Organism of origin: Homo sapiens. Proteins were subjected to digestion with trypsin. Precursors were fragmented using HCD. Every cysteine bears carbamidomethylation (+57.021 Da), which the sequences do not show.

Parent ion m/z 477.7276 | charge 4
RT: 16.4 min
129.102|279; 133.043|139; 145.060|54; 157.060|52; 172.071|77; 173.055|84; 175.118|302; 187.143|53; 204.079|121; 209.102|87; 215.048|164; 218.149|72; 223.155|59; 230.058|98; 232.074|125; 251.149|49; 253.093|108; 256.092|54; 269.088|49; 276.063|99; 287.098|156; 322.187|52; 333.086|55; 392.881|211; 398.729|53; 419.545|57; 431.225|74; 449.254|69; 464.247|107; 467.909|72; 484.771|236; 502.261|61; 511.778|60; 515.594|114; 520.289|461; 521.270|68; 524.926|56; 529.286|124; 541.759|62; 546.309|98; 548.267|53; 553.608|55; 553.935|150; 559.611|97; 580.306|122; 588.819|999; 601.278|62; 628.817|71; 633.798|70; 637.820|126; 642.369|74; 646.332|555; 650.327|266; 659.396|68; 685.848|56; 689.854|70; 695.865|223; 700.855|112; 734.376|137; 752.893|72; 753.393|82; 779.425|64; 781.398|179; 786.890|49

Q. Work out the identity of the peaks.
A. 175.118: y1 +R; 546.309: y4 +TNR; 659.396: y5 +I; 398.729: y6(2+) +H; 449.254: y7(2+) +T; 484.771: y8(2+) +A; 520.289: y9(2+) +A; 588.819: y10(2+) +H; 392.881: y10(3+); 646.332: y11(2+) +D; 431.225: y11(3+); 695.865: y12(2+) +V; 464.247: y12(3+); 752.893: y13(2+) +N; 502.261: y13(3+); 781.398: y14(2+) +G; 521.270: y14(3+); 559.611: y15(3+) +D; 232.074: b2 +AC; 529.286: y4-NH3; 642.369: y5-NH3; 779.425: y6-NH3; 511.778: y9-NH3(2+); 580.306: y10-NH3(2+); 637.820: y11-NH3(2+); 204.079: a2; 145.060: internal-DG-CO; 172.071: internal-GN; 173.055: internal-DG; 209.102: internal-HA; 223.155: internal-HI-CO; 251.149: internal-HI; 253.093: internal-DH; 276.063: internal-CD; 287.098: internal-DGN; 333.086: internal-CDG; 133.043: immonium C(cam); 753.393: y13(2+) iso1

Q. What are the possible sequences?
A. ACDGNVDHAATHITNRR
Match confidence: 99%

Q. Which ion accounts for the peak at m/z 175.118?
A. The identity of the m/z 175.118 peak is y1: the last residue (R), charge 1+.

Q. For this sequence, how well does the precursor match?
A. Error -0.2 ppm vs. calculated m/z 477.7277.

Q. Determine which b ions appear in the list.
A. b2.